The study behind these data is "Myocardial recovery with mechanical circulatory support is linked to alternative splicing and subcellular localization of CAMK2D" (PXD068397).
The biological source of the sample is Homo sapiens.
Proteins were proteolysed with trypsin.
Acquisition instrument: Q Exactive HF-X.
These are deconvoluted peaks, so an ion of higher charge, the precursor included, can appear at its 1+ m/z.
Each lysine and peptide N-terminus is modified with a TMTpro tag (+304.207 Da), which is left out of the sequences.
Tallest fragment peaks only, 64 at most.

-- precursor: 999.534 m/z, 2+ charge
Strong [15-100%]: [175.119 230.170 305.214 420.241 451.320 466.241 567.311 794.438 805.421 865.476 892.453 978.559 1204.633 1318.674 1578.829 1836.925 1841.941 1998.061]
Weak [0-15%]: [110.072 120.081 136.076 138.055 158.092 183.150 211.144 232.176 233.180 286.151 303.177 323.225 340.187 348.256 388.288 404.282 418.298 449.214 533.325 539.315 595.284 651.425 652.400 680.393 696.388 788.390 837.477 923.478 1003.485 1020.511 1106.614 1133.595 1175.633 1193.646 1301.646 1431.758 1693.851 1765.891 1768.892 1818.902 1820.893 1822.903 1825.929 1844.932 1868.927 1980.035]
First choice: DFLNALQSPIEYQR
Certainty: 99%
Alternative assignments: nothing close
PTMs: only the fixed ones | Elemental formula: C84[13C]7H141N21[15N]2O27 | Explained intensity: 61% | Bond coverage: 12 of 13 | Precursor neutral mass: 1997.053 Da | Order taken from the database: P9-I10
Peak labels: imm F at 120.081 | imm Y at 136.076 | y1-NH3 at 158.092 | y1 at 175.119 | PI-CO internal at 183.150 | PI internal at 211.144 | y2-NH3 at 286.151 | y2 at 303.177 | intact tag at 305.214 | PIE internal at 340.187 | b1 at 420.241 | y3-NH3 at 449.214 | y3 at 466.241 | a2 at 539.315 | b2 at 567.311 | y4 at 595.284 | a3 at 652.400 | b3 at 680.393 | y6-NH3 at 788.390 | b4 at 794.438 | y6 at 805.421 | a5 at 837.477 | b5 at 865.476 | y7 at 892.453 | b6 at 978.559 | y8-NH3 at 1003.485 | y8 at 1020.511 | b7 at 1106.614 | y9 at 1133.595 | b8-H2O at 1175.633 | b8 at 1193.646 | y10 at 1204.633 | y11-NH3 at 1301.646 | y11 at 1318.674 | y12 at 1431.758 | y13 at 1578.829 | p at 1998.061